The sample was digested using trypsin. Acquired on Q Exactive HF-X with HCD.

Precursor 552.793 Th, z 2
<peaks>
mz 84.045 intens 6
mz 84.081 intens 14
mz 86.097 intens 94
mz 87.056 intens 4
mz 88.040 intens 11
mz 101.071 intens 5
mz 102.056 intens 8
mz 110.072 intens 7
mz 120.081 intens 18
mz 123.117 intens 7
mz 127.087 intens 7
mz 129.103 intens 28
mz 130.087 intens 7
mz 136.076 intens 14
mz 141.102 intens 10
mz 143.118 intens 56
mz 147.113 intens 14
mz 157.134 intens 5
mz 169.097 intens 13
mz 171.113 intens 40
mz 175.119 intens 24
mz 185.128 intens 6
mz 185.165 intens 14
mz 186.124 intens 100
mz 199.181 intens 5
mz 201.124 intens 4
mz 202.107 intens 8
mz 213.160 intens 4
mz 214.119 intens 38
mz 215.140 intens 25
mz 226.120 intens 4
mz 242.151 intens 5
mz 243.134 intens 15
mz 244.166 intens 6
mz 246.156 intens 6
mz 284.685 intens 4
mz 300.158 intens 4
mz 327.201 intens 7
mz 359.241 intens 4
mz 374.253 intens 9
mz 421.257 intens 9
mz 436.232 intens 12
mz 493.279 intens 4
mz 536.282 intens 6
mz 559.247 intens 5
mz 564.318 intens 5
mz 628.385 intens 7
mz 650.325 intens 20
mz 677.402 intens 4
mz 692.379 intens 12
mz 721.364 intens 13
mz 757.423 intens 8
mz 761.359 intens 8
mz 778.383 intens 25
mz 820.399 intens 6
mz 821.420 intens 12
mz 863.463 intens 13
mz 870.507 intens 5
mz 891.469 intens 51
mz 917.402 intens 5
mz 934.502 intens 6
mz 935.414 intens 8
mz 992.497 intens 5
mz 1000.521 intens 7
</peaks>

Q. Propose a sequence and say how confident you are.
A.
1) NVLQNDFVR (99%)

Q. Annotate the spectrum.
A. 84.045 is Imm-Q-NH3, 86.097 is Imm-L/I, 87.056 is a1, 88.040 is Imm-D, 101.071 is Imm-Q, 120.081 is Imm-F, 175.119 is y1, 185.165 is int VL-CO, 186.124 is a2, 213.160 is int VL, 214.119 is b2, 242.151 is int LQ, 327.201 is b3, 421.257 is y3, 536.282 is y4, 650.325 is y5, 761.359 is y6-NH3, 778.383 is y6, 891.469 is y7

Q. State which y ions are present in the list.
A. y1, y3, y4, y5, y6 and y7.

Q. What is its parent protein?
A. asparagine--tRNA ligase (ASNRS, D7FLN1), residues 637 to 645.

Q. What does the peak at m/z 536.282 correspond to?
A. Ion y4 is the peak at m/z 536.282: the last 4 residues (DFVR), charge 1+.